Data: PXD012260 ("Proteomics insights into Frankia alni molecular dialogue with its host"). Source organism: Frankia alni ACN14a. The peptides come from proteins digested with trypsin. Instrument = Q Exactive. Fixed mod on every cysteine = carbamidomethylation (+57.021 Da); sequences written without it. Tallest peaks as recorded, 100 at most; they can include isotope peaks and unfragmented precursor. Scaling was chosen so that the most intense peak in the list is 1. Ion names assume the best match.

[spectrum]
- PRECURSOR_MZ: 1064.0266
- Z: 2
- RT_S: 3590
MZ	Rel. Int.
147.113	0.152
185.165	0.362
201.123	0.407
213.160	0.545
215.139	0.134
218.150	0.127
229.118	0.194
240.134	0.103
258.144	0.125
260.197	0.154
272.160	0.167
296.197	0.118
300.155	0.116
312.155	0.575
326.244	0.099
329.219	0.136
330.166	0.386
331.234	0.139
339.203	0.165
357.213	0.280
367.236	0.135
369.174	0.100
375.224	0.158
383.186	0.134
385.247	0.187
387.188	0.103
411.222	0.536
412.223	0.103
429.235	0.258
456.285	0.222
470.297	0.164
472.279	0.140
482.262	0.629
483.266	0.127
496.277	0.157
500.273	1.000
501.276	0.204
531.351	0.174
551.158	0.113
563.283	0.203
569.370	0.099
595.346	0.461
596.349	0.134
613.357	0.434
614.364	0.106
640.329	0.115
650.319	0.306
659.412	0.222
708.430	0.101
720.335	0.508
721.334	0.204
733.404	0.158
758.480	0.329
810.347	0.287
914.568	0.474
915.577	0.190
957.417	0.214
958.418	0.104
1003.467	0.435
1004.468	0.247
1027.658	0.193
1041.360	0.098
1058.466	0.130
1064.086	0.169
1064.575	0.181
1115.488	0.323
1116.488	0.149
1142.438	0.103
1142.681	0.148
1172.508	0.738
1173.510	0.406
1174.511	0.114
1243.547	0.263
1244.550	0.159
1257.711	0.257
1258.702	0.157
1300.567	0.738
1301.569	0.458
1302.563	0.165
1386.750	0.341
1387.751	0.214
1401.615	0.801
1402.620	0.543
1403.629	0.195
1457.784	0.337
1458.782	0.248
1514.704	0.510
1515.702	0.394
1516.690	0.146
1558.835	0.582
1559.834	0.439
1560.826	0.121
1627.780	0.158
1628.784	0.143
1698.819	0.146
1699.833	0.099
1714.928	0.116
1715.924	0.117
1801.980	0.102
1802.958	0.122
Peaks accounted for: 147.113 is y1 +K | 260.197 is y2 +L | 375.224 is y3 +D | 563.283 is y5 +GM | 650.319 is y6 +S | 810.347 is y7 +C | 957.417 is y8 +F | 1058.466 is y9 +T | 1115.488 is y10 +G | 1172.508 is y11 +G | 1243.547 is y12 +A | 1300.567 is y13 +G | 1401.615 is y14 +T | 1514.704 is y15 +I | 1627.780 is y16 +I | 1698.819 is y17 +A | 229.118 is b2 +DL | 330.166 is b3 +T | 429.235 is b4 +V | 500.273 is b5 +A | 613.357 is b6 +I | 357.213 is y3-H2O | 312.155 is b3-H2O | 411.222 is b4-H2O | 482.262 is b5-H2O | 595.346 is b6-H2O | 708.430 is b7-H2O | 201.123 is a2 | 472.279 is a5 | 215.139 is int. LT | 272.160 is int. TVA | 385.247 is int. LTVA | 412.223 is b4-H2O isotope | 483.266 is b5-H2O isotope | 501.276 is b5 isotope | 596.349 is b6-H2O isotope | 614.364 is b6 isotope | 958.418 is y8 isotope | 1116.488 is y10 isotope | 1173.510 is y11 isotope | 1174.511 is y11 2nd isotope | 1244.550 is y12 isotope | 1301.569 is y13 isotope | 1302.563 is y13 2nd isotope | 1402.620 is y14 isotope | 1403.629 is y14 2nd isotope | 1515.702 is y15 isotope | 1628.784 is y16 isotope | 1699.833 is y17 isotope
Match: DLTVAIITGAGGTFCSGMDLK
Confidence in the match: 99%
Monoisotopic mass: 2126.0388 Da; Mass error: -0.1 ppm; Matched intensity: 58%; Protein: Enoyl-CoA hydratase (FRAAL3799, Q0RJ70); Protein positions: 47-67; Protein's organism: Frankia alni; Measured neutral mass: 2126.039 Da; Order not shown by the fragments: D1-L2, G17-M18
Probably co-isolated: LVLSGVTAEDDIGVVQSLLAK (2+), giving 213.160 is b2 | 218.150 is y2 | 326.244 is b3 | 331.234 is y3 | 470.297 is b5 | 531.351 is y5 | 569.370 is b6 | 659.412 is y6 | 758.480 is y7 | 914.568 is y9 | 1027.658 is y10 | 1142.681 is y11 | 1257.711 is y12 | 1386.750 is y13 | 1457.784 is y14 | 1558.835 is y15 | 1714.928 is y17